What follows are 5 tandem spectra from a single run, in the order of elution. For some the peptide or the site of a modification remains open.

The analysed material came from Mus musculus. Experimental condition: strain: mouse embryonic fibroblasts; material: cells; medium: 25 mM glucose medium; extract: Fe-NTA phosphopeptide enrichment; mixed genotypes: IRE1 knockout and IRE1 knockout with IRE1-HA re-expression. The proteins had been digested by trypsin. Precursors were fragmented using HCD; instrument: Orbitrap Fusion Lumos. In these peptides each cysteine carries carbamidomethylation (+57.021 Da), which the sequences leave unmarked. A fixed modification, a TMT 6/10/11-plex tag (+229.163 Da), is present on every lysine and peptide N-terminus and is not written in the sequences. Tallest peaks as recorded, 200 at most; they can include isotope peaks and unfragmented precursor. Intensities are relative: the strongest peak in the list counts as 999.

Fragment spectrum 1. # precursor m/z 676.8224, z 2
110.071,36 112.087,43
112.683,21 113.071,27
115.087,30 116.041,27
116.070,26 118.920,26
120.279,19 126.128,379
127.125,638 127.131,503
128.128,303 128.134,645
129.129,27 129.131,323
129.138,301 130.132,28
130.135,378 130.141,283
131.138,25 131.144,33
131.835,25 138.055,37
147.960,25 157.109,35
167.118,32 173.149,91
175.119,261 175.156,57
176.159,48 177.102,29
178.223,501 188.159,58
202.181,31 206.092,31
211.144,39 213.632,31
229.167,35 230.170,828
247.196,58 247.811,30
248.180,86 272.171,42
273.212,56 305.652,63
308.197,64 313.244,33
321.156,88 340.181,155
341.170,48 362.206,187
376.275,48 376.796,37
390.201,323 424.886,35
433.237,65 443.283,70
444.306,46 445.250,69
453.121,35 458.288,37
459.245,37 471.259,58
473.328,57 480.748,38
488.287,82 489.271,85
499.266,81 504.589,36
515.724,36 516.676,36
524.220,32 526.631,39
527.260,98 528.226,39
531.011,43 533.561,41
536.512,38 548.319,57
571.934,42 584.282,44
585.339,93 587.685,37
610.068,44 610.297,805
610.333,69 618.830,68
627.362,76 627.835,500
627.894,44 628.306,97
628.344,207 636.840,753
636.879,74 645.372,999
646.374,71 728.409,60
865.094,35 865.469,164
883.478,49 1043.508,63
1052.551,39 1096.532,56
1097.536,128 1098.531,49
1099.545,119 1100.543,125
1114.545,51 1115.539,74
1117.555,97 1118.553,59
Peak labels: 110.071 [immonium H], 112.087 [immonium R-NH3], 126.128 [reporter], 127.125 [reporter], 127.131 [reporter], 128.128 [reporter], 128.134 [reporter], 129.129 [reporter], 129.131 [reporter], 129.138 [reporter], 130.132 [reporter], 130.135 [reporter], 130.141 [reporter], 131.138 [reporter], 131.144 [reporter], 157.109 [y1-H2O], 175.119 [y1], 230.170 [tag ion], 308.197 [int PPL], 321.156 [y2-NH3], 362.206 [a1], 390.201 [b1], 433.237 [y7-H3PO4++], 459.245 [b6-H3PO4++], 471.259 [int PPLY], 499.266 [a2], 527.260 [b2], 548.319 [y4], 610.297 [b3-H3PO4], 627.835 [precursor-H3PO4++], 628.344 [y5-NH3], 645.372 [y5], 646.374 [y5 iso1], 728.409 [y6-H3PO4], 865.469 [y7-H3PO4]
Proposed peptide: CHT[Phospho]PPLYR, probability 99%
Precursor mass error: -0.6 ppm | Share of listed intensity explained: 63% | Stretches of unproven order: P5-Y7

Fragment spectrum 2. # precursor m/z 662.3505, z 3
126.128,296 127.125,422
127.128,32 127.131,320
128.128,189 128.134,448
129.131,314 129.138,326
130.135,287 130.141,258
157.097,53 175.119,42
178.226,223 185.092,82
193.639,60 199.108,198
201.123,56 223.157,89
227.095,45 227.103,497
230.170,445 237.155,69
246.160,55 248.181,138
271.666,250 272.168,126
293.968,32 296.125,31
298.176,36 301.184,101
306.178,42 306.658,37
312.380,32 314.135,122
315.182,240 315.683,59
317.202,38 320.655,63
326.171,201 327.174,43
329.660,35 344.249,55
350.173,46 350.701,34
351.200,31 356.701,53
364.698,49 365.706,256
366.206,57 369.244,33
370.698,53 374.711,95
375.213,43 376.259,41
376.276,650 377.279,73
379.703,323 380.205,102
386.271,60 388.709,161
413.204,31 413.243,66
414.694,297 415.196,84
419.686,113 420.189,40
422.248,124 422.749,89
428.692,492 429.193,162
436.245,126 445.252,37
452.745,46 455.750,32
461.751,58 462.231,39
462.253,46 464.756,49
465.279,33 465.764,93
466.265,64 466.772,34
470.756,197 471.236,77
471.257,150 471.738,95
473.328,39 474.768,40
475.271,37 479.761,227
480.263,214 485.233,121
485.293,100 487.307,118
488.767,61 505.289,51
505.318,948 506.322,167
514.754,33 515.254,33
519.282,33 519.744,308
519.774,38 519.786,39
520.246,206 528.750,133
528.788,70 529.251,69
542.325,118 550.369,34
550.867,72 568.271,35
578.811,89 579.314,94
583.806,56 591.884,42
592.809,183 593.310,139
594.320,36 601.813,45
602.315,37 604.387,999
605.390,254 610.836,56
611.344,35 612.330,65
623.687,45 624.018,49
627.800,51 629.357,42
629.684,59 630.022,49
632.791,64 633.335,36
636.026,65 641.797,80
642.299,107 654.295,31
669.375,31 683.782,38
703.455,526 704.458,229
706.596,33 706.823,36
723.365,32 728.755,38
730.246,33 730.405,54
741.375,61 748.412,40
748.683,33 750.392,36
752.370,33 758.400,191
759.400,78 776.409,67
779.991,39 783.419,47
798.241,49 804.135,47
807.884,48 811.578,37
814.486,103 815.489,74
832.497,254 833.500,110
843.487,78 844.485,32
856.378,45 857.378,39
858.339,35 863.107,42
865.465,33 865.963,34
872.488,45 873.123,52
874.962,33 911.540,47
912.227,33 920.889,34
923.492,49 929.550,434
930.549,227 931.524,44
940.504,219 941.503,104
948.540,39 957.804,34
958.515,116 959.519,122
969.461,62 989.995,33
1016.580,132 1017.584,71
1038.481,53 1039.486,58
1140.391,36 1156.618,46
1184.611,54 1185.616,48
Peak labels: 126.128 [reporter], 127.125 [reporter], 127.128 [reporter], 127.131 [reporter], 128.128 [reporter], 128.134 [reporter], 129.131 [reporter], 129.138 [reporter], 130.135 [reporter], 130.141 [reporter], 157.097 [int SP-CO], 185.092 [int SP], 193.639 [b1++], 199.108 [int PE-CO], 201.123 [int LS], 227.103 [int PE], 230.170 [tag ion], 237.155 [b2++], 271.666 [b3-H3PO4++], 272.168 [b3-H3PO4++ iso1], 296.125 [int SPE-H2O], 298.176 [int LSP], 314.135 [int SPE], 315.182 [b4-H3PO4++], 315.683 [b4-H3PO4++ iso1], 320.655 [b3++], 326.171 [int PEV], 327.174 [int PEV iso1], 376.276 [y1], 377.279 [y1 iso1], 379.703 [b5-H3PO4++], 380.205 [b5-H3PO4++ iso1], 386.271 [b1], 413.204 [int SPEV], 419.686 [b5-H2O++], 420.189 [b5-H2O++ iso1], 428.692 [b5++], 429.193 [b5++ iso1], 436.245 [b6-H3PO4++], 465.279 [y6++], 479.761 [b7-H3PO4++], 480.263 [b7-H3PO4++ iso1], 485.233 [b6++], 487.307 [y2-H2O], 505.318 [y2], 506.322 [y2 iso1], 519.744 [b7-H2O++], 520.246 [b7-H2O++ iso1], 528.750 [b7++], 529.251 [b7++ iso1], 542.325 [b3-H3PO4], 568.271 [b8-H2O++], 592.809 [b9-H3PO4++], 593.310 [b9-H3PO4++ iso1], 604.387 [y3], 605.390 [y3 iso1], 629.357 [b4-H3PO4], 632.791 [b9-H2O++], 641.797 [b9++], 642.299 [b9++ iso1], 703.455 [y4], 704.458 [y4 iso1], 758.400 [b5-H3PO4], 759.400 [b5-H3PO4 iso1], 814.486 [y5-H2O], 815.489 [y5-H2O iso1], 832.497 [y5], 833.500 [y5 iso1], 856.378 [b5], 857.378 [b5 iso1], 911.540 [y6-H2O], 929.550 [y6], 930.549 [y6 iso1], 958.515 [b7-H3PO4], 959.519 [b7-H3PO4 iso1], 969.461 [b6], 1016.580 [y7], 1017.584 [y7 iso1], 1038.481 [b7-H2O], 1039.486 [b7-H2O iso1], 1184.611 [b9-H3PO4], 1185.616 [b9-H3PO4 iso1]
Proposed peptide: RSS[Phospho]SELSPEVVEK, probability 90% or RS[Phospho]SSELSPEVVEK, probability 10%
The site of the modification is ambiguous.
Precursor mass error: +0.6 ppm | Share of listed intensity explained: 68% | Stretches of unproven order: S4-E5

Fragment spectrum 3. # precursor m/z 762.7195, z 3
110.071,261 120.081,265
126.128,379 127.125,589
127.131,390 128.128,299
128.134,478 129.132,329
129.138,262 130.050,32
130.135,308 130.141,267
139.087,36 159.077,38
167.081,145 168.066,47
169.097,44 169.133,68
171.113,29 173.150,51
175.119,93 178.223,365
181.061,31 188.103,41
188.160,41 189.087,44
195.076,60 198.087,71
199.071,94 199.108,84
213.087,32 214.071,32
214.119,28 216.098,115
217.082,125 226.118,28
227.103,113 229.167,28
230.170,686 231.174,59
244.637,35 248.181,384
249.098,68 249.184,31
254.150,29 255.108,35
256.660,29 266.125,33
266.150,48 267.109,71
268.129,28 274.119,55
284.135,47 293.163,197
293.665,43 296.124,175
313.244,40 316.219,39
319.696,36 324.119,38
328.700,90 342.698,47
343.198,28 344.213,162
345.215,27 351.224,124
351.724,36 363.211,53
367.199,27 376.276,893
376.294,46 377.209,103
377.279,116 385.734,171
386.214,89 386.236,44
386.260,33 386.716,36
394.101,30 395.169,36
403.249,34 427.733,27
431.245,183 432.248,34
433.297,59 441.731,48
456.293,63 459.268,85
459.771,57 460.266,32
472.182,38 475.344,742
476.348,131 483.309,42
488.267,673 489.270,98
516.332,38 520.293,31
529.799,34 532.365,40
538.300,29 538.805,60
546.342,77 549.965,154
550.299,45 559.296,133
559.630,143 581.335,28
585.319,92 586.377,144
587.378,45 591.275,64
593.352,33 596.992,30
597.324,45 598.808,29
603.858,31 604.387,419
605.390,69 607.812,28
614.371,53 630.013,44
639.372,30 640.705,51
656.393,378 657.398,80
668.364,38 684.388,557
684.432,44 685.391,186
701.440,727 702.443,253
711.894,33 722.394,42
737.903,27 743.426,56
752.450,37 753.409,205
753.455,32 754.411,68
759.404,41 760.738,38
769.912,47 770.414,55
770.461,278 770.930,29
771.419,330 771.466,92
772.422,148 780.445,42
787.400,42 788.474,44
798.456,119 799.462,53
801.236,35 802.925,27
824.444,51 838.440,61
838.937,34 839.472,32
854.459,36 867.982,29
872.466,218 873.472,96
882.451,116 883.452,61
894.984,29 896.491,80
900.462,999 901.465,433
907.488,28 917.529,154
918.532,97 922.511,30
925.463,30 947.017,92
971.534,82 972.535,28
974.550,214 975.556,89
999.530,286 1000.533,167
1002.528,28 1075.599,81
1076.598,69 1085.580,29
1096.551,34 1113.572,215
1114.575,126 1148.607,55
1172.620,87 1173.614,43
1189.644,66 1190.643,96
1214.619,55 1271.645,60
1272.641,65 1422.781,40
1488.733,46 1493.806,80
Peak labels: 120.081 [immonium F], 126.128 [reporter], 127.125 [reporter], 127.131 [reporter], 128.128 [reporter], 128.134 [reporter], 129.132 [reporter], 129.138 [reporter], 130.135 [reporter], 130.141 [reporter], 159.077 [int TG], 188.103 [int NT-CO], 189.087 [int SE-CO], 198.087 [int NT-H2O], 199.071 [int SE-H2O], 199.108 [int PE-CO], 214.119 [int VN], 216.098 [int NT], 217.082 [int SE], 227.103 [int PE], 230.170 [tag ion], 231.174 [tag ion iso1], 254.150 [int GPV], 316.219 [a1], 344.213 [b1], 345.215 [b1 iso1], 351.224 [y4++], 351.724 [y4++ iso1], 376.276 [y1], 377.279 [y1 iso1], 385.734 [y5-H3PO4++], 386.236 [y5-H3PO4++ iso1], 394.101 [int S[Phospho]PE], 403.249 [a2], 431.245 [b2], 432.248 [b2 iso1], 459.268 [y6-H3PO4++], 459.771 [y6-H3PO4++ iso1], 475.344 [y2], 476.348 [y2 iso1], 488.267 [b3], 489.270 [b3 iso1], 538.300 [y8-H3PO4++], 585.319 [b4], 586.377 [y3-H2O], 587.378 [y3-H2O iso1], 604.387 [y3], 605.390 [y3 iso1], 656.393 [a5], 657.398 [a5 iso1], 684.388 [b5], 685.391 [b5 iso1], 701.440 [y4], 702.443 [y4 iso1], 743.426 [a6], 753.409 [b6-H2O], 754.411 [b6-H2O iso1], 770.461 [y5-H3PO4], 771.419 [b6], 771.466 [y5-H3PO4 iso1], 772.422 [b6 iso1], 872.466 [a7], 873.472 [a7 iso1], 882.451 [b7-H2O], 883.452 [b7-H2O iso1], 900.462 [b7], 901.465 [b7 iso1], 917.529 [y6-H3PO4], 918.532 [y6-H3PO4 iso1], 971.534 [a8], 972.535 [a8 iso1], 974.550 [y7-H3PO4], 975.556 [y7-H3PO4 iso1], 999.530 [b8], 1000.533 [b8 iso1], 1075.599 [y8-H3PO4], 1076.598 [y8-H3PO4 iso1], 1085.580 [a9], 1096.551 [b9-NH3], 1113.572 [b9], 1114.575 [b9 iso1], 1189.644 [y9-H3PO4], 1190.643 [y9-H3PO4 iso1], 1214.619 [b10], 1271.645 [b11], 1272.641 [b11 iso1]
Proposed peptide: NSGPVSEVNTGFS[Phospho]PEVK, probability 99%
Precursor mass error: +0.9 ppm | Share of listed intensity explained: 72% | Stretches of unproven order: F12-S13

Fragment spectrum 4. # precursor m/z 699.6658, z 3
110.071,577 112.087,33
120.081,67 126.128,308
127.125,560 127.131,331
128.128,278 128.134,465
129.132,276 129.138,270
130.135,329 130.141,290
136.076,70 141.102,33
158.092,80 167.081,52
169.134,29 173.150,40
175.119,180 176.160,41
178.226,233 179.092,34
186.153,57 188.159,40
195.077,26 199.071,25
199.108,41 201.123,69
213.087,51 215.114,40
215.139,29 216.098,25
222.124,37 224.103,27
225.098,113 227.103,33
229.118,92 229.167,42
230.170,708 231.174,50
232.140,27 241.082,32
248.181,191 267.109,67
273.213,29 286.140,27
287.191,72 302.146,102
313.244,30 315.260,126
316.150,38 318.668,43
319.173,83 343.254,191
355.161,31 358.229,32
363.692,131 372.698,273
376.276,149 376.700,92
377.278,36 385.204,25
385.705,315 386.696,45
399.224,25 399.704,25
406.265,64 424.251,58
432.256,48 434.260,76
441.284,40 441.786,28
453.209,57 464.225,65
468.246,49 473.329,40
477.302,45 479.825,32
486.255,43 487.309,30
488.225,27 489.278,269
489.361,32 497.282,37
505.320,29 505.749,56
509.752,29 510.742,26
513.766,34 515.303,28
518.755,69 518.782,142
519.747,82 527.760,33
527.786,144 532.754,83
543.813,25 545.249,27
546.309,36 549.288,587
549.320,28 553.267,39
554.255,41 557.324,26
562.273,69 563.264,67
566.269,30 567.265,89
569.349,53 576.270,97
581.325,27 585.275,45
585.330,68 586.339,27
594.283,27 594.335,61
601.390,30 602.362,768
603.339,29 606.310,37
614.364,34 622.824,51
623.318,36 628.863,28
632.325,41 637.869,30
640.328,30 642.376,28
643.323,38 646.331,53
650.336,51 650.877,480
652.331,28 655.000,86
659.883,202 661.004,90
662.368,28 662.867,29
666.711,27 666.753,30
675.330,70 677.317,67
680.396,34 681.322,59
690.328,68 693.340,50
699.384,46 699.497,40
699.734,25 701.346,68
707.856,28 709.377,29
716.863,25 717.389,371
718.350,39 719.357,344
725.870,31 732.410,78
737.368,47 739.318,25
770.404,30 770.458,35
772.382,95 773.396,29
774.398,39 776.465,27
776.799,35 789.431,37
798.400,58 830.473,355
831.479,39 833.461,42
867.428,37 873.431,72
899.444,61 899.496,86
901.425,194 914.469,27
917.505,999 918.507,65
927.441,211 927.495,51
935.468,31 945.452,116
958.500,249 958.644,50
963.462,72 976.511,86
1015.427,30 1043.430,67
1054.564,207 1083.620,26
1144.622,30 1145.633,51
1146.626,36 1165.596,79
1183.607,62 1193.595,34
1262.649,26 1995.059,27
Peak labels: 110.071 [immonium H], 112.087 [immonium R-NH3], 120.081 [immonium F], 126.128 [reporter], 127.125 [reporter], 127.131 [reporter], 128.128 [reporter], 128.134 [reporter], 129.132 [reporter], 129.138 [reporter], 130.135 [reporter], 130.141 [reporter], 158.092 [y1-NH3], 175.119 [y1], 199.108 [int PE-CO], 201.123 [int SL], 215.114 [y2-NH3], 225.098 [int HS], 227.103 [int PE], 229.118 [int LD], 230.170 [tag ion], 231.174 [tag ion iso1], 232.140 [y2], 267.109 [int EH], 286.140 [int DLG], 287.191 [b1], 302.146 [y3-NH3], 316.150 [int SLD], 319.173 [y3], 399.224 [int LDLG], 406.265 [a2], 432.256 [y4], 434.260 [b2], 453.209 [int HSLD], 489.278 [y5], 518.782 [y10-H2O++], 527.786 [y10++], 549.288 [b3], 585.275 [b9-H3PO4++], 585.330 [y6-NH3], 586.339 [y6-NH3 iso1], 602.362 [y6], 632.325 [b4-H2O], 650.336 [b4], 717.389 [y7], 719.357 [b5-H3PO4], 725.870 [y14-H3PO4++], 739.318 [b11-H2O++], 830.473 [y8], 831.479 [y8 iso1], 899.496 [y9-H2O], 917.505 [y9], 918.507 [y9 iso1], 945.452 [b7-H3PO4], 1015.427 [a7], 1043.430 [b7], 1054.564 [y10], 1165.596 [y11-H2O], 1183.607 [y11], 1262.649 [y12-H2O]
Proposed peptide: GFDTS[Phospho]PEHSLDLGISGR, probability 98%
Precursor mass error: -1.1 ppm | Share of listed intensity explained: 57% | Stretches of unproven order: S5-P6

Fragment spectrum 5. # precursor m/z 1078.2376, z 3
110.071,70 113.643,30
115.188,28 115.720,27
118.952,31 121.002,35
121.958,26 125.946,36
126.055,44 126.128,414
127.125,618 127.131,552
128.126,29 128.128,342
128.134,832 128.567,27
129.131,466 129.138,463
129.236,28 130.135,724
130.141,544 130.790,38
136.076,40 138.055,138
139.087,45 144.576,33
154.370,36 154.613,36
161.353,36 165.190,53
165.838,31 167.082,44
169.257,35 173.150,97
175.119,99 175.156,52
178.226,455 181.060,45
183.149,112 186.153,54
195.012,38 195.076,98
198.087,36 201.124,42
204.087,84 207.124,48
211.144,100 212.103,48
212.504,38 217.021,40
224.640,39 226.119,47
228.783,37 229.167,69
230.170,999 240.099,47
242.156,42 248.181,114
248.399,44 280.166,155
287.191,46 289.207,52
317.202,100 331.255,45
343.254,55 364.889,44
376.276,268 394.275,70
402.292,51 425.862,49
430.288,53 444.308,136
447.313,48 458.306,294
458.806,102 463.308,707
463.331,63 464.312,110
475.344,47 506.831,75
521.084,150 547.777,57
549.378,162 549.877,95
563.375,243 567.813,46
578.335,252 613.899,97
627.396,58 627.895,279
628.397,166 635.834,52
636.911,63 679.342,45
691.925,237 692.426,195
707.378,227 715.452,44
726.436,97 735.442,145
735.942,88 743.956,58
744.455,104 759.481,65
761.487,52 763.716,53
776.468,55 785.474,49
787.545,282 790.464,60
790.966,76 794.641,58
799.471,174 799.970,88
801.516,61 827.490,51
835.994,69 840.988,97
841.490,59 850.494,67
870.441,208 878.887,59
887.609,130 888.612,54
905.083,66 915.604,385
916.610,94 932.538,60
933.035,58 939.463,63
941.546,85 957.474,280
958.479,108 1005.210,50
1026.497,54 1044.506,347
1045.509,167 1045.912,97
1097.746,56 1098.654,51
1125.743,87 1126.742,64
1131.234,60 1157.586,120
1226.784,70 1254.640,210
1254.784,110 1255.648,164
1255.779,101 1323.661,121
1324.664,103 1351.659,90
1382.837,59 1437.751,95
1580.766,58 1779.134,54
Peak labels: 126.128 [reporter], 127.125 [reporter], 127.131 [reporter], 128.126 [reporter], 128.128 [reporter], 128.134 [reporter], 129.131 [reporter], 129.138 [reporter], 130.135 [reporter], 130.141 [reporter], 136.076 [immonium Y], 183.149 [int PL-CO], 201.124 [int LS], 211.144 [int PL], 226.119 [int QP], 230.170 [tag ion], 289.207 [a1], 317.202 [b1], 376.276 [y1], 394.275 [b3++], 402.292 [a2], 430.288 [b2], 458.306 [b4++], 458.806 [b4++ iso1], 463.308 [y2], 464.312 [y2 iso1], 506.831 [b5++], 563.375 [b6++], 578.335 [y3], 627.895 [b7++], 628.397 [b7++ iso1], 691.925 [b8++], 692.426 [b8++ iso1], 707.378 [y4], 726.436 [b9-H2O++], 735.442 [b9++], 735.942 [b9++ iso1], 787.545 [b3], 790.464 [b10-H2O++], 790.966 [b10-H2O++ iso1], 799.471 [b10++], 799.970 [b10++ iso1], 840.988 [b11-H2O++], 841.490 [b11-H2O++ iso1], 870.441 [y5], 887.609 [a4], 888.612 [a4 iso1], 915.604 [b4], 916.610 [b4 iso1], 939.463 [y6-H2O], 957.474 [y6], 958.479 [y6 iso1], 1026.497 [y7-H2O], 1044.506 [y7], 1045.509 [y7 iso1], 1097.746 [a6], 1125.743 [b6], 1126.742 [b6 iso1], 1157.586 [y8], 1226.784 [a7], 1254.640 [y9], 1254.784 [b7], 1255.648 [y9 iso1], 1255.779 [b7 iso1], 1323.661 [y10-H3PO4], 1324.664 [y10-H3PO4 iso1], 1382.837 [b8]
Proposed peptide: SLKQPLEQSQTIS[Phospho]PLSSYEDSK, probability 55% or SLKQPLEQS[Phospho]QTISPLSSYEDSK, probability 20% or SLKQPLEQSQT[Phospho]ISPLSSYEDSK, probability 20%
The site of the modification is ambiguous.